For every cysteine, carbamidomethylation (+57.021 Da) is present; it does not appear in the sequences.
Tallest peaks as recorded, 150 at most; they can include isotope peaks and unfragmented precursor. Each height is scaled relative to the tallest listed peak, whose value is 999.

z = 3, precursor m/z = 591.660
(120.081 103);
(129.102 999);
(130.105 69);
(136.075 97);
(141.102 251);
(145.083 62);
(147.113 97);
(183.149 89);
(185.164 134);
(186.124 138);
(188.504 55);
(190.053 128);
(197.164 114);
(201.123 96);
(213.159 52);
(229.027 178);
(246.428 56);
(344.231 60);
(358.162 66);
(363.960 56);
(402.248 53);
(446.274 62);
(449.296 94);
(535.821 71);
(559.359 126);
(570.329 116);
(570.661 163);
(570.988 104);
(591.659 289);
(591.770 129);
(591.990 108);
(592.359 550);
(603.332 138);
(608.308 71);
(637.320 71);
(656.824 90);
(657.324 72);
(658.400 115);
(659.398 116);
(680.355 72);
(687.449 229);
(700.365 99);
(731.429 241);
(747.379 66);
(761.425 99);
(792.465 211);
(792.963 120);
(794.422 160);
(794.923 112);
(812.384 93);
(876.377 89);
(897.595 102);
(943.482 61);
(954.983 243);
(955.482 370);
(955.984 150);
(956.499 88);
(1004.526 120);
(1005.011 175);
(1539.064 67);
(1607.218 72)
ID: [+42.0106]-M[+15.9949]DTSRVQPIKLARVT
Conf.: 0.90
Formula: C75H133N23O24S; Monoisotopic mass: 1771.9615 Da; Bonds covered: 5 of 14; Source protein: Small ribosomal subunit protein eS28 (RPS28, P62857); Residues the ladder does not order: D2-Q7, P8-I9, A12-T15
What each peak is: 591.66 precursor 3+, 687.45 y6, 792.47 y14 2+, 570.66 precursor-CH4SO 3+ M+1, 190.05 b1, 559.36 y5, 792.96 y14 2+ M+1, 570.33 precursor-CH4SO 3+, 591.99 precursor 3+ M+1, 897.60 y8, 201.12 y2-H2O, 449.30 y8 2+, 812.38 b7-CH4SO, 876.38 b7, 446.27 y4, 344.23 y6 2+

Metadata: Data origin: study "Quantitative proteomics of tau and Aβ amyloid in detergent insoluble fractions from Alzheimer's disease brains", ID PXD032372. Biological source: Homo sapiens. Sample conditions: material: frontal cortex; clinical group: Alzheimer's disease. Digestion enzyme: Lys-N. The measurements used Orbitrap Eclipse as the mass spectrometer and HCD for fragmentation.